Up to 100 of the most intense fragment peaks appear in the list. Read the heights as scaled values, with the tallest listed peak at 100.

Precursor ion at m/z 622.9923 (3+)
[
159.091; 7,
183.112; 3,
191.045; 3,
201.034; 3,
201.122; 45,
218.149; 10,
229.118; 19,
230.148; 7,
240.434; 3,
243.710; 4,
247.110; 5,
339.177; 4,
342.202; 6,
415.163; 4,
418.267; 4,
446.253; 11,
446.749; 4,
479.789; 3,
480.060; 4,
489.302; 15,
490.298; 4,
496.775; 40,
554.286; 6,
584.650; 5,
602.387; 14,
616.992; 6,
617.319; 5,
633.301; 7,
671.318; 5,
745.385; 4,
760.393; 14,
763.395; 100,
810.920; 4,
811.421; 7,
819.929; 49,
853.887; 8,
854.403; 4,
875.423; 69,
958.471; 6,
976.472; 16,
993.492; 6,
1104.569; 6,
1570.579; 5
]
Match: DLLFRDDTKC[+58.0055]LASIAK
Confidence: 99%
Modifications: carboxymethylation on C10; Molecular formula: C81H135N21O27S; Monoisotopic mass: 1865.9557 Da; Mass error: -0.3 ppm; Matched intensity: 86%; Cleavages seen: 11 of 15; Protein: Serotransferrin (TF, Q29443); Residues: 654-669; Protein's organism: Bos taurus; Neutral mass: 1865.955 Da; Order not shown by the fragments: F4-D6, S13-I14, A15-K16
Assigned peaks: 218.149 y2, 418.267 y4, 489.302 y5, 602.387 y6, 763.395 y7, 446.253 y8²⁺, 496.775 y9²⁺, 554.286 y10²⁺, 819.929 y14²⁺, 584.650 y15³⁺, 229.118 b2, 342.202 b3, 760.393 b6, 875.423 b7, 976.472 b8, 1104.569 b9, 633.301 b10²⁺, 745.385 y7-H2O, 810.920 y14-H2O²⁺, 811.421 y14-NH3²⁺, 958.471 b8-H2O, 201.122 a2, 616.992 p-H2O³⁺, 617.319 p-NH3³⁺, 230.148 internal-TK

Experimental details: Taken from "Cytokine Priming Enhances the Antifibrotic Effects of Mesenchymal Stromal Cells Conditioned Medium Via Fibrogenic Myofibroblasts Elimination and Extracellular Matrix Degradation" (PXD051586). Material from Homo sapiens was analysed. The sample: strain: adipose-derived mesenchymal stromal cells; material: conditioned medium; treatment: none (resting); extract: proteins retained on 3 kDa filter. For digestion, trypsin was used. MS/MS acquired on Orbitrap Fusion.